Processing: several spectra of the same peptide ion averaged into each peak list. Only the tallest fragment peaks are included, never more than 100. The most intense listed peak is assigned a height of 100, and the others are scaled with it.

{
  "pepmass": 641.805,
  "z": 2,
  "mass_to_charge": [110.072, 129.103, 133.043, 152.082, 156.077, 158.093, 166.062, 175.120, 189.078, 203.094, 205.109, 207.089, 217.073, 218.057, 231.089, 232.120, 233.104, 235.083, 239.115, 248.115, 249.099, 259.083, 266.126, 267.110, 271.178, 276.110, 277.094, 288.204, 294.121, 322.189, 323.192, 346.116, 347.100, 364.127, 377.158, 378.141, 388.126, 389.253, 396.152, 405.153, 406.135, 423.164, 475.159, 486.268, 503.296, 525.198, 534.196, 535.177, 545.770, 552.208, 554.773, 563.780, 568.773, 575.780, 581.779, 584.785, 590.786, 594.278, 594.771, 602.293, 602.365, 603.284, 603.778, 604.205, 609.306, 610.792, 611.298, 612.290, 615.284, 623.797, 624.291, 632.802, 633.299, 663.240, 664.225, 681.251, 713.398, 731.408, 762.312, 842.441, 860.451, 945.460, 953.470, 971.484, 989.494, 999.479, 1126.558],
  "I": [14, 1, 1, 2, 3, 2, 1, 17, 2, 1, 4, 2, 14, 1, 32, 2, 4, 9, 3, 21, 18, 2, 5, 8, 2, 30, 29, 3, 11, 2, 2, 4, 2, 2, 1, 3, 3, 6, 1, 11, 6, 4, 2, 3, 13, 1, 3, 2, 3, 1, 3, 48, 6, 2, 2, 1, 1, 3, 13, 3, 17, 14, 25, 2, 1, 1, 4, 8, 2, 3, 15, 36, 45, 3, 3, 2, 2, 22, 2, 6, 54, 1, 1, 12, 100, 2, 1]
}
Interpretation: (ac)-NHEEEVNTLR
How sure: high, 99%
Mods: acetylation on the N-terminus | Intensity explained: 70% | Cleavages seen: 9 of 9 | Organism: Homo sapiens
Interpreted peaks: y1 (175.120), y2 (288.204), y3 (389.253), y4 (503.296), y5 (602.365), y6 (731.408), y7 (860.451), y8 (989.494), y9 (1126.558), y9++ (563.780), b2 (294.121), b3 (423.164), b4 (552.208), b5 (681.251), y1-NH3 (158.093), y2-NH3 (271.178), y4-NH3 (486.268), y6-H2O (713.398), y7-H2O (842.441), y8-H2O (971.484), y9-H2O++ (554.773), b2-H2O (276.110), b2-NH3 (277.094), b3-H2O (405.153), b3-NH3 (406.135), b4-H2O (534.196), b4-NH3 (535.177), b5-H2O (663.240), b5-NH3 (664.225), b6-H2O (762.312), a2 (266.126), p-H2O++ (632.802), p-NH3++ (633.299), int. HE-CO (239.115), int. HE-H2O (249.099), int. HE (267.110), int. HEE-H2O (378.141), int. HEE (396.152), int. HEEE (525.198), imm H (110.072)

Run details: Species of origin: Homo sapiens. The data were collected using HCD fragmentation.